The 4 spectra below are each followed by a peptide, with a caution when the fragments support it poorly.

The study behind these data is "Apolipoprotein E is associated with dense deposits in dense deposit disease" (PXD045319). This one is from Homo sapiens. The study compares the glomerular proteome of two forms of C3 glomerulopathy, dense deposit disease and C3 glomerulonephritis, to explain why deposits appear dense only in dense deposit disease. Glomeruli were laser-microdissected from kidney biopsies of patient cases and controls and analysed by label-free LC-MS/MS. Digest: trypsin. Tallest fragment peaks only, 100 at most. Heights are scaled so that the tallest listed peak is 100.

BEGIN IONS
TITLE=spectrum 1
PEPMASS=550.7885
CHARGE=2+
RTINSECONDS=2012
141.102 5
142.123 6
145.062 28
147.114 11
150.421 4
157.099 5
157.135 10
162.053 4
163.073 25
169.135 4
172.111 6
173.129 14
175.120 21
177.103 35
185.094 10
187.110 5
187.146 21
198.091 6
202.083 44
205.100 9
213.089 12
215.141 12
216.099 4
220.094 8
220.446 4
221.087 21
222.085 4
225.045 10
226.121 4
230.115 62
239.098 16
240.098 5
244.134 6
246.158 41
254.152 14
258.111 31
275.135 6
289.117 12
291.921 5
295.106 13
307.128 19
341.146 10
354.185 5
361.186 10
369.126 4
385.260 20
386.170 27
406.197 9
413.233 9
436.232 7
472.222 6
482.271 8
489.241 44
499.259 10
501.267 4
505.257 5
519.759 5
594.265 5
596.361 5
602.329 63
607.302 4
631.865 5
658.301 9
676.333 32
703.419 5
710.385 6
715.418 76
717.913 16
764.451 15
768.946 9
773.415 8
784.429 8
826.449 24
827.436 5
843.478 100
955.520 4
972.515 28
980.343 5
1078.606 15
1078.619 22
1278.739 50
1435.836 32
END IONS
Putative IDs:
- [Carbamidomethyl]-AEQLLQDAR (very likely, 85%)
Precursor mass error: +0.2 ppm
Bond coverage: 8 of 8
Interpreted peaks: 175.120 is y1, 230.115 is a2, 240.098 is b2-H2O, 246.158 is y2, 258.111 is b2, 361.186 is y3, 386.170 is b3, 413.233 is y7-H2O^2+, 472.222 is y4-NH3, 489.241 is y4, 499.259 is b4, 602.329 is y5, 715.418 is y6, 826.449 is y7-NH3, 843.478 is y7, 972.515 is y8

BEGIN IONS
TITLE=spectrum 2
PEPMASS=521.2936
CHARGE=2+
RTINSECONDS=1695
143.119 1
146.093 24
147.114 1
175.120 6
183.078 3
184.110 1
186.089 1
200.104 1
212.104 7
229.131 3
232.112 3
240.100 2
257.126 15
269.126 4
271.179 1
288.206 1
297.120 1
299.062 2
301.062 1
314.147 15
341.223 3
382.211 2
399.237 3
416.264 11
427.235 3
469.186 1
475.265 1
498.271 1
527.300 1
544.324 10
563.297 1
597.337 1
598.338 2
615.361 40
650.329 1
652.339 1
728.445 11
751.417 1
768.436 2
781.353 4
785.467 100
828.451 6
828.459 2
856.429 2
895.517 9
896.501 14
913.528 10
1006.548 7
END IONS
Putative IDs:
- [Carbamidomethyl]-AQGIAQGAIR (very likely, 85%)
Precursor mass error: -0.0 ppm
Bond coverage: 8 of 9
Interpreted peaks: 175.120 is y1, 186.089 is internal-QG, 200.104 is internal-AQ, 229.131 is a2, 240.100 is b2-NH3, 257.126 is b2, 271.179 is y2-NH3, 288.206 is y2, 297.120 is b3-NH3, 314.147 is b3, 399.237 is y4-NH3, 416.264 is y4, 427.235 is b4, 498.271 is b5, 527.300 is y5-NH3, 544.324 is y5, 598.338 is y6-NH3, 615.361 is y6, 728.445 is y7, 768.436 is y8-NH3, 785.467 is y8, 896.501 is y9-NH3, 913.528 is y9

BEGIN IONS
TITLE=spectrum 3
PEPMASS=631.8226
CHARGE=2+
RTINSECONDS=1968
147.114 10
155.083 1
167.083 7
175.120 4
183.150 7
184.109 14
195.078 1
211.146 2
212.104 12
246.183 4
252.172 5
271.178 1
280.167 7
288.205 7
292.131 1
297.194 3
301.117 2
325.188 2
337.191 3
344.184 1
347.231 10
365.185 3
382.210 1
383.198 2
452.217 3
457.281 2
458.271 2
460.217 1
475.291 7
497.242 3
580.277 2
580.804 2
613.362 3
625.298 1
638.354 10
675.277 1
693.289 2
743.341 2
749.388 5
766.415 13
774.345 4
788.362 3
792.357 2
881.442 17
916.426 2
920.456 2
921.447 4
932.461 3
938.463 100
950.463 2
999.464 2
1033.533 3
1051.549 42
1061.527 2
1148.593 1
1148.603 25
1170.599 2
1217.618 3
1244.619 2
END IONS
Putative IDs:
- [Carbamidomethyl]-GPLGDQYQTVK (likely, 75%)
Interpreted peaks: 147.114 is y1, 183.150 is internal-PL-CO, 184.109 is a2, 211.146 is internal-PL, 212.104 is b2, 246.183 is y2, 292.131 is internal-QY, 297.194 is a3, 301.117 is internal-GDQ, 325.188 is b3, 347.231 is y3, 382.210 is b4, 383.198 is internal-PLGD, 457.281 is y4-H2O, 475.291 is y4, 497.242 is b5, 625.298 is b6, 638.354 is y5, 749.388 is y6-NH3, 766.415 is y6, 788.362 is b7, 881.442 is y7, 916.426 is b8, 920.456 is y8-H2O, 938.463 is y8, 999.464 is b9-H2O, 1033.533 is y9-H2O, 1051.549 is y9, 1148.593 is y10

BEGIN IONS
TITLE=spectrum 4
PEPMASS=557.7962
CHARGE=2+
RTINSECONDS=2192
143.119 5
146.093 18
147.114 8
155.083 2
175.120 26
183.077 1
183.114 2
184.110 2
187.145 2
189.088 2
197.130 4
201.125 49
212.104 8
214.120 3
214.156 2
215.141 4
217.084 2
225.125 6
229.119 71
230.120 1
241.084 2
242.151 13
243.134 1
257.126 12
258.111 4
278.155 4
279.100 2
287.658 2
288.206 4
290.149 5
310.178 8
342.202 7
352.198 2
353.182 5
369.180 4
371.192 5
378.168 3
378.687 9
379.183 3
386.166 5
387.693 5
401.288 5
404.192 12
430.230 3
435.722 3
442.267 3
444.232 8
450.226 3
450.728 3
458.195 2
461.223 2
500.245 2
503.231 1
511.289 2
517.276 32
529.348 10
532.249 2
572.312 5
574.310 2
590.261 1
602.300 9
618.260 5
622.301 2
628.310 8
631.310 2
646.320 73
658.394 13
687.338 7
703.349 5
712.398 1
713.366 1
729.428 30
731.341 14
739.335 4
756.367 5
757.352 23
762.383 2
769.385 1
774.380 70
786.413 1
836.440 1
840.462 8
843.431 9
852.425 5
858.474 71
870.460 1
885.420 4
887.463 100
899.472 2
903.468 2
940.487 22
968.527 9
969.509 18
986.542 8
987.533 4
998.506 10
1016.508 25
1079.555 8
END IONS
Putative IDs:
- [Carbamidomethyl]-AQEAEQLLR (very likely, 90%)
Precursor mass error: +0.0 ppm
Bond coverage: 8 of 8
Interpreted peaks: 175.120 is y1, 257.126 is b2, 288.206 is y2, 353.182 is internal-EQL-H2O, 371.192 is internal-EQL, 386.166 is b3, 401.288 is y3, 529.348 is y4, 658.394 is y5, 712.398 is y6-NH3, 729.428 is y6, 840.462 is y7-H2O, 858.474 is y7, 940.487 is b8, 968.527 is y8-H2O, 969.509 is y8-NH3, 986.542 is y8